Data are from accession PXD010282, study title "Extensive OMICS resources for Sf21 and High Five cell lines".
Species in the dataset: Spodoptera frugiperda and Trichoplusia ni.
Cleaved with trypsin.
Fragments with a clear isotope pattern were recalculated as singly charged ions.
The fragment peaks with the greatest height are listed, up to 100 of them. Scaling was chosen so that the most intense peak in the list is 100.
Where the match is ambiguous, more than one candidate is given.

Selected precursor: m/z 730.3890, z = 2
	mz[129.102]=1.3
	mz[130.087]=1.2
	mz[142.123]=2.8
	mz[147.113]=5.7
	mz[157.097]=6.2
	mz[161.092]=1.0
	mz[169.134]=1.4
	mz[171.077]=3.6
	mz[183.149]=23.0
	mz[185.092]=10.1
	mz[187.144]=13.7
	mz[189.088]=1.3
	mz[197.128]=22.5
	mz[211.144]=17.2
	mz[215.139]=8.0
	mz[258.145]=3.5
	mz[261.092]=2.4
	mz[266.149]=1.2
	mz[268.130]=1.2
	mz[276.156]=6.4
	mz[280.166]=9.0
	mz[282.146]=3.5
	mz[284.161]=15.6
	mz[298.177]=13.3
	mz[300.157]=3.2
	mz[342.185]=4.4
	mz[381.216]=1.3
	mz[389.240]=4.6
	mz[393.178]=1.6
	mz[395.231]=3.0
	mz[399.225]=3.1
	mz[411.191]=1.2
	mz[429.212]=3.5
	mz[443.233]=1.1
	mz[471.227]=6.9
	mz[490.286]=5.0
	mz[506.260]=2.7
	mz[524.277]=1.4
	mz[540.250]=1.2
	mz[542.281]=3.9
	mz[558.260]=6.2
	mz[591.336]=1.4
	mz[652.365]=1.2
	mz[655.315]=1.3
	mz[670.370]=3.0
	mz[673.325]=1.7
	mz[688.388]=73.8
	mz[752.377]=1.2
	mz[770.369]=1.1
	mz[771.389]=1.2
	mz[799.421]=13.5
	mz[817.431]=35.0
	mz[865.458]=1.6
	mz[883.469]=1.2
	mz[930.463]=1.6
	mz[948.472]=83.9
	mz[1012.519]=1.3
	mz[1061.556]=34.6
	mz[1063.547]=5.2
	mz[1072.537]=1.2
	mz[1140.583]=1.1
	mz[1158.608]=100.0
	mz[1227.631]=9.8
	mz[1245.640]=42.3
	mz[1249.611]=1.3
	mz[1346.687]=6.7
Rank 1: ITSPLMEPTTIEK, probability 0.99
Molecular formula: C64H110N14O22S; Matched intensity: 92%; Bond coverage: 12 of 12; Precursor neutral mass: 1458.763 Da
Annotated peaks: y1 +K at 147.113 | y2 +E at 276.156 | y3 +I at 389.240 | y4 +T at 490.286 | y5 +T at 591.336 | y6 +P at 688.388 | y7 +E at 817.431 | y8 +M at 948.472 | y9 +L at 1061.556 | y10 +P at 1158.608 | y11 +S at 1245.640 | y12 +T at 1346.687 | b2 +IT at 215.139 | b4 +SP at 399.225 | y1-H2O at 129.102 | y1-NH3 at 130.087 | y2-H2O at 258.145 | y7-H2O at 799.421 | y8-H2O at 930.463 | y11-H2O at 1227.631 | b2-H2O at 197.128 | b3-H2O at 284.161 | b4-H2O at 381.216 | a2 at 187.144 | SP-CO internal at 157.097 | TS-CO internal at 161.092 | TS-H2O internal at 171.077 | PL-CO internal at 183.149 | SP internal at 185.092 | TS internal at 189.088 | PL internal at 211.144 | ME internal at 261.092 | SPL-H2O internal at 280.166 | PTT-H2O internal at 282.146 | SPL internal at 298.177 | PTT internal at 300.157 | PLM internal at 342.185 | PLME internal at 471.227 | PTTIE internal at 542.281